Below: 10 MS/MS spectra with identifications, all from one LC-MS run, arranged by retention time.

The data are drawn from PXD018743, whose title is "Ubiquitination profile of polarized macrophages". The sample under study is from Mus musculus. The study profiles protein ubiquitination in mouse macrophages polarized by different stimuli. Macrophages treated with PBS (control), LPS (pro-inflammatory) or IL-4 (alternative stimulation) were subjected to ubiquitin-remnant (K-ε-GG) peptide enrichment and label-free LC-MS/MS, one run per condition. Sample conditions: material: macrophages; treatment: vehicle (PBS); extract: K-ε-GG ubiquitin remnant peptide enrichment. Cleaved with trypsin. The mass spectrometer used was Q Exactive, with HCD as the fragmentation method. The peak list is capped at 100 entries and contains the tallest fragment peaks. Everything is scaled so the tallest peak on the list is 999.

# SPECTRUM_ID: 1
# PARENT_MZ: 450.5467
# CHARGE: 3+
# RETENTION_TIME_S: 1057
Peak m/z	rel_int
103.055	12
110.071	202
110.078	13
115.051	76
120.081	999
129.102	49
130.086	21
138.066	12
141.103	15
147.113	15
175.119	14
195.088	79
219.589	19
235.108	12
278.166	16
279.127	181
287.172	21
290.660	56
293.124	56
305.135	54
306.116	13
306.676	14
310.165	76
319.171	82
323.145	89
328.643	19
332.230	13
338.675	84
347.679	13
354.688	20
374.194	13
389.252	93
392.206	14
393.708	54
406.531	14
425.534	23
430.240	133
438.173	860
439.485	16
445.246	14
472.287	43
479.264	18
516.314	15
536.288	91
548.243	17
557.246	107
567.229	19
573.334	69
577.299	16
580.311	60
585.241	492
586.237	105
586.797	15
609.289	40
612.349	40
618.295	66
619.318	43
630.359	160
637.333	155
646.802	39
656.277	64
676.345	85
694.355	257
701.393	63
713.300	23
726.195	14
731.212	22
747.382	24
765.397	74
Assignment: HGQDFAGTM[Oxidation]K[GG]K
Confidence: 99%
Labelled peaks: 110.071 immonium H, 120.081 immonium F, 129.102 y1-H2O, 130.086 y1-NH3, 147.113 y1, 195.088 b2, 219.589 b4^2, 287.172 y4-CH4SO^2, 293.124 b5^2, 305.135 b3-H2O, 306.116 b3-NH3, 310.165 y4-H2O^2, 319.171 y4^2, 323.145 b3, 328.643 b6^2, 338.675 y5-H2O^2, 347.679 y5^2, 374.194 y6-H2O^2, 389.252 y2, 438.173 b4, 472.287 y3-CH4SO, 536.288 y3, 557.246 a5, 567.229 b5-H2O, 573.334 y4-CH4SO, 585.241 b5, 619.318 y4-H2O, 630.359 y5-CH4SO, 637.333 y4, 656.277 b6, 676.345 y5-H2O, 694.355 y5, 701.393 y6-CH4SO, 713.300 b7, 747.382 y6-H2O, 765.397 y6

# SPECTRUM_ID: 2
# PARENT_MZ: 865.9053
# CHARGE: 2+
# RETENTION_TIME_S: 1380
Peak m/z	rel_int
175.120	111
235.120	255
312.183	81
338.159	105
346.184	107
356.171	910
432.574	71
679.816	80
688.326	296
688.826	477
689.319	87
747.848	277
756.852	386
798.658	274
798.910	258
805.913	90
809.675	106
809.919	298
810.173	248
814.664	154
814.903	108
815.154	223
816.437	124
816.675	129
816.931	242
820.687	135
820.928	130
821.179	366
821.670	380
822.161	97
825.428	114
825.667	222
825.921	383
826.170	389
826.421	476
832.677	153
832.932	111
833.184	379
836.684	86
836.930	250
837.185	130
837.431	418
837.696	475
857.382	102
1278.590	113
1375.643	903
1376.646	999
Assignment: FAHPSK[GG]SC[Carbamidomethyl]QVENGR
Confidence: 90%
Labelled peaks: 175.120 y1, 338.159 b3-H2O, 346.184 y3, 356.171 b3, 679.816 y11-NH3^2, 688.326 y11^2, 688.826 y11^2 iso1, 747.848 y12-H2O^2, 756.852 y12^2, 1278.590 y10, 1375.643 y11, 1376.646 y11 iso1

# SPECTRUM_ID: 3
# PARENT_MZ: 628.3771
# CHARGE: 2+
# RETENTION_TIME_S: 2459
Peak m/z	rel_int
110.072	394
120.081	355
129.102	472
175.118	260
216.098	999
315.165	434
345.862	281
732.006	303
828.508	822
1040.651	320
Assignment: SQVIK[GG]QVLAR
Confidence: 90%
Labelled peaks: 175.118 y1, 216.098 b2, 315.165 b3, 828.508 y6, 1040.651 y8

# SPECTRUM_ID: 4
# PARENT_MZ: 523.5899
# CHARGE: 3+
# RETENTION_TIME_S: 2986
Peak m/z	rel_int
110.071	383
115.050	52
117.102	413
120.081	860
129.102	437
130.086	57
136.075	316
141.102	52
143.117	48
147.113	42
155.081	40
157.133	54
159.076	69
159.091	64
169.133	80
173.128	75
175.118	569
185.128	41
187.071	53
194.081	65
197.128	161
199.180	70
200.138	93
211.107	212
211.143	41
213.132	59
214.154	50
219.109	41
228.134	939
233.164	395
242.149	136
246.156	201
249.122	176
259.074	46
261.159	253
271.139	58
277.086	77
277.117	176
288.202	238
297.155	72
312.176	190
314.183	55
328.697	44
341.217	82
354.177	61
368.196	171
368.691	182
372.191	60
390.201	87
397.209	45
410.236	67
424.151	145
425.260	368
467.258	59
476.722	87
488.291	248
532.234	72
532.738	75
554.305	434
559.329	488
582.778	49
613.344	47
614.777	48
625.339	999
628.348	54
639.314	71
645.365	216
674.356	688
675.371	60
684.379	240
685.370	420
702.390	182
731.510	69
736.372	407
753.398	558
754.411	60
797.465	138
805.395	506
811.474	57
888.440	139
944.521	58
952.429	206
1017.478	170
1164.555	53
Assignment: VQIFEM[Oxidation]MDAK[GG]AR
Confidence: 95%
Labelled peaks: 120.081 immonium F, 175.118 y1, 200.138 a2, 211.107 b2-NH3, 228.134 b2, 246.156 y2, 341.217 b3, 372.191 int IFE-H2O, 390.201 int IFE, 424.151 int FEM[Oxidation], 476.722 y7^2, 532.234 y8-H2O^2, 532.738 y8-H2O^2 iso1, 559.329 y4, 582.778 y9-CH4SO^2, 614.777 y9^2, 674.356 y5, 805.395 y6, 952.429 y7, 1017.478 y8-CH4SO

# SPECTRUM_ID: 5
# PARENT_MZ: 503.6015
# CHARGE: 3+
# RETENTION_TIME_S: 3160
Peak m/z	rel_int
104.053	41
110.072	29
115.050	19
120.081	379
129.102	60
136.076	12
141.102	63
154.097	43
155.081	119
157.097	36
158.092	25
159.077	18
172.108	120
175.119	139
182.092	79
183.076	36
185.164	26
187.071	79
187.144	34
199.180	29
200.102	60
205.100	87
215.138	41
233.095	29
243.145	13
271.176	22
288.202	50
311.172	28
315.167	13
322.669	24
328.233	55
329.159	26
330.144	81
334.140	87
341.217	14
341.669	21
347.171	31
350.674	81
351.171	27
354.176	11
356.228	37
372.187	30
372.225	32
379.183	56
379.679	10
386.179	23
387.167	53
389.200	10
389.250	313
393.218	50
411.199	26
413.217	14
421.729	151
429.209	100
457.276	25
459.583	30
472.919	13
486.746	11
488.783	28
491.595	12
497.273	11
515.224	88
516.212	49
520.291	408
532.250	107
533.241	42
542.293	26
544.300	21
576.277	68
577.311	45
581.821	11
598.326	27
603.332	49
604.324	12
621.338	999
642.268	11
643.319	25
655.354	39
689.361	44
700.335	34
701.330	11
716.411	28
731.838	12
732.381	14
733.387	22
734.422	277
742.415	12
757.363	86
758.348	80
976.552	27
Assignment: QAFGEK[GG]ITMTIR
Confidence: 99%
Labelled peaks: 104.053 immonium M, 120.081 immonium F, 158.092 y1-NH3, 159.077 int GE-CO, 172.108 a2, 175.119 y1, 182.092 b2-H2O, 183.076 b2-NH3, 187.071 int GE, 187.144 int IT-CO, 200.102 b2, 205.100 int TM-CO, 215.138 int IT, 233.095 int TM, 271.176 y2-NH3, 288.202 y2, 311.172 y5^2, 328.233 int K[GG]I-CO, 329.159 b3-H2O, 330.144 b3-NH3, 334.140 int FGE, 347.171 b3, 354.176 int EK[GG]-H2O, 356.228 int K[GG]I, 372.187 int EK[GG], 372.225 y3-NH3, 379.183 b6-H2O^2, 379.679 b6-NH3^2, 386.179 b4-H2O, 387.167 b4-NH3, 389.250 y3, 411.199 int GEK[GG]-H2O, 429.209 int GEK[GG], 457.276 int K[GG]IT, 486.746 b8-NH3^2, 488.783 y7^2, 515.224 b5-H2O, 516.212 b5-NH3, 520.291 y4, 533.241 b5, 542.293 int GEK[GG]I, 544.300 y8-H2O^2, 576.277 int FGEK[GG], 581.821 y9^2, 603.332 y5-H2O, 621.338 y5, 655.354 y10^2, 716.411 y6-H2O, 734.422 y6, 757.363 b6-H2O, 758.348 b6-NH3, 976.552 y7

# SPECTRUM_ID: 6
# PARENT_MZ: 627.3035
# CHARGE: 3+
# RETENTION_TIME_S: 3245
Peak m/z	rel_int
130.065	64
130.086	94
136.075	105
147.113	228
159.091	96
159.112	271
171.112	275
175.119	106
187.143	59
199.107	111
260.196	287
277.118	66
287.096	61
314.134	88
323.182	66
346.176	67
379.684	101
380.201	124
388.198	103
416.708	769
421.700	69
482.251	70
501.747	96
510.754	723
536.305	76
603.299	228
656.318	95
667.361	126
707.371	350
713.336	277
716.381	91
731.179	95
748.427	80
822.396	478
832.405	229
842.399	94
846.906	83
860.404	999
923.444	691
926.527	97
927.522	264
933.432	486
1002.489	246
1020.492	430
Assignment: K[GG]HFEGFPTDGNFELK
Confidence: 99%
Labelled peaks: 130.086 y1-NH3, 147.113 y1, 171.112 int PT-CO, 199.107 int PT, 260.196 y2, 277.118 int FE, 287.096 int DGN, 314.134 int PTD, 346.176 int FPT, 380.201 b2, 421.700 b6-H2O^2, 501.747 y9-H2O^2, 510.754 y9^2, 536.305 y4, 656.318 b4, 707.371 y6, 713.336 b5, 822.396 y7, 832.405 a6, 842.399 b6-H2O, 860.404 b6, 923.444 y8, 1002.489 y9-H2O, 1020.492 y9

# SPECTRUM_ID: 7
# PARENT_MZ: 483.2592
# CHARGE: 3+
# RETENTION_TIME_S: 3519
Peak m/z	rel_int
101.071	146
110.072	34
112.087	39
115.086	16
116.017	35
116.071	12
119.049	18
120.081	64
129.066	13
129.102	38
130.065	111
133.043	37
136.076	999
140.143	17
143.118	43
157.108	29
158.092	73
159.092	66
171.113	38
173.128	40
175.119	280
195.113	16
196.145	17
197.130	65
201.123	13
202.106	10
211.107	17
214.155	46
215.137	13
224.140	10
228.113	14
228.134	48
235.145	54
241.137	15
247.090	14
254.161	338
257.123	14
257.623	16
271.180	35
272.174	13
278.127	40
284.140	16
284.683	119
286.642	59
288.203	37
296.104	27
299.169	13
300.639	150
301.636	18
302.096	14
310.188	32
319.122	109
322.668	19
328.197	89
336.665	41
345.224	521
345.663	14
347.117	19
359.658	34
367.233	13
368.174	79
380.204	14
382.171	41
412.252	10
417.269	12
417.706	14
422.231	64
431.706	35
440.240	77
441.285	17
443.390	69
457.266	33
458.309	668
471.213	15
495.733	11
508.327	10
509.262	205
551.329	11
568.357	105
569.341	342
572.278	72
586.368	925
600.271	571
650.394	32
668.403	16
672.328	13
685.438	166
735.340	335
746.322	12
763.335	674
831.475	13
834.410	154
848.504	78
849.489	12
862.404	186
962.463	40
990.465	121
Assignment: RPWC[Carbamidomethyl]YVQIGLR
Confidence: 99%
Labelled peaks: 101.071 immonium Q, 112.087 immonium R-NH3, 133.043 immonium C(cam), 136.076 immonium Y, 143.118 int IG-CO, 157.108 y1-H2O, 158.092 y1-NH3, 159.092 immonium W, 171.113 int IG, 175.119 y1, 228.134 int VQ, 254.161 b2, 271.180 y2-NH3, 284.140 int PW, 288.203 y2, 299.169 int QIG, 300.639 b4^2, 319.122 int WC[Carbamidomethyl]-CO, 328.197 y3-NH3, 345.224 y3, 347.117 int WC[Carbamidomethyl], 382.171 b5^2, 422.231 b3-H2O, 431.706 b6^2, 440.240 b3, 441.285 y4-NH3, 458.309 y4, 495.733 b7^2, 569.341 y5-NH3, 572.278 b9-NH3^2, 586.368 y5, 600.271 b4, 668.403 y6-NH3, 685.438 y6, 735.340 a5, 763.335 b5, 831.475 y7-NH3, 834.410 a6, 848.504 y7, 862.404 b6, 962.463 a7, 990.465 b7

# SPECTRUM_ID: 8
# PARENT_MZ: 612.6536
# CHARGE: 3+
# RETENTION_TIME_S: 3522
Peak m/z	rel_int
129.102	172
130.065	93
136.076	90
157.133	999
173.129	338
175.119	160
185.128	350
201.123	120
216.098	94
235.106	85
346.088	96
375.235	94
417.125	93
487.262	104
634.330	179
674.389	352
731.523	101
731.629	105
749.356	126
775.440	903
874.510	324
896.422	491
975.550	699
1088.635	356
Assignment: ALADDDFLTVTGK[GG]TVR
Confidence: 99%
Labelled peaks: 157.133 a2, 173.129 int TV-CO, 175.119 y1, 185.128 b2, 201.123 int TV, 346.088 int DDD, 375.235 y3, 417.125 int ADDD, 674.389 y5, 775.440 y6, 874.510 y7, 975.550 y8, 1088.635 y9

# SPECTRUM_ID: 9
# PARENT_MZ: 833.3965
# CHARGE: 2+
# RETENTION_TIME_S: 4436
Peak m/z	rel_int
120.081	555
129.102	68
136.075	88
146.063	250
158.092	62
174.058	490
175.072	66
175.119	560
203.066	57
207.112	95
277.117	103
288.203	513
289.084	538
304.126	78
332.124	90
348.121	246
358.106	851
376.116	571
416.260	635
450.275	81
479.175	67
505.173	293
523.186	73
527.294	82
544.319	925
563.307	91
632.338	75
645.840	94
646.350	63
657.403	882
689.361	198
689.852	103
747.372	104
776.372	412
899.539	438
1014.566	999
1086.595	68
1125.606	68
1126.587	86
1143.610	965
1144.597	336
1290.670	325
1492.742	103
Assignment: [Acetyl]-MDSFEDK[GG]LQQLR
Confidence: 99%
Labelled peaks: 120.081 immonium F, 146.063 a1, 158.092 y1-NH3, 174.058 b1, 175.072 int DS-CO, 175.119 y1, 203.066 int DS, 277.117 int FE, 288.203 y2, 289.084 b2, 348.121 a3, 358.106 b3-H2O, 376.116 b3, 416.260 y3, 450.275 y6^2, 479.175 int DSFE, 505.173 b4-H2O, 523.186 b4, 527.294 y4-NH3, 544.319 y4, 563.307 y8-H2O^2, 645.840 y9^2, 657.403 y5, 689.361 y10^2, 899.539 y6, 1014.566 y7, 1125.606 y8-H2O, 1126.587 y8-NH3, 1143.610 y8, 1290.670 y9, 1492.742 y11

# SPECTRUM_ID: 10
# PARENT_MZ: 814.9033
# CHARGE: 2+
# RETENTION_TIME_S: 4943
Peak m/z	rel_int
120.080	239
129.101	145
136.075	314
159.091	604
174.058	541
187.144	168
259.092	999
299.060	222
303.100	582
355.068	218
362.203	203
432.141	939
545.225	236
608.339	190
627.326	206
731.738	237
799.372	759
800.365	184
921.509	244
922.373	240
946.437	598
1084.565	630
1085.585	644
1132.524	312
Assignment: [Acetyl]-MEEIYAK[GG]FVSQK
Confidence: 99%
Labelled peaks: 120.080 immonium F, 129.101 y1-H2O, 136.075 immonium Y, 174.058 b1, 259.092 int EE, 303.100 b2, 362.203 y3, 432.141 b3, 545.225 b4, 608.339 y5, 921.509 y7, 1084.565 y8